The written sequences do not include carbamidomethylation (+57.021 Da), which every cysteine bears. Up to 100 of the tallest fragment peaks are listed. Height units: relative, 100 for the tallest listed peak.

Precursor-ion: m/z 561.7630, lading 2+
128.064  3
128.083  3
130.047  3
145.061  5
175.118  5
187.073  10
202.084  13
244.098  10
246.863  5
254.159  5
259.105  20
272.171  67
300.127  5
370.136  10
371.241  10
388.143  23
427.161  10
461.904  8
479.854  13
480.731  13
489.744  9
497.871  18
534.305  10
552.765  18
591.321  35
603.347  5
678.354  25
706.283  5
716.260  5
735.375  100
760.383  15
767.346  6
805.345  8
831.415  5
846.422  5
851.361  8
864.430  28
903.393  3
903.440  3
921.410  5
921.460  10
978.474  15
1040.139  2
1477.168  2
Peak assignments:
y1	175.118
y2	272.171
y3	371.241
y4	534.305
y5	591.321
y6	678.354
y7	735.375
y8	864.430
y9	921.460
y10	978.474
y10^2	489.744
b2	145.061
b3	202.084
b4	259.105
b5	388.143
b10	851.361
y8-18	846.422
y9-18	903.440
y10-18^2	480.731
b5-18	370.136
b6-18	427.161
parent-18^2	552.765
internal-GE	187.073
Matches:
- SGGGEGSGYVPR 99%
Calculated monoisotopic mass: 1121.5102 Da | Intensity explained: 77% | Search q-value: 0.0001 | Residues the ladder does not order: S1-G2

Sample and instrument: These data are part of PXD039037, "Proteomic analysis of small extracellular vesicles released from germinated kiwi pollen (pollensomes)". Sample source (organism): Actinidia chinensis. Conditions of this sample: material: extracellular vesicles from pollen; treatment: germinated pollen; medium: germination medium (10% sucrose, boric acid, calcium nitrate). Enzyme: trypsin. The experiment used TripleTOF 6600 as its mass spectrometer.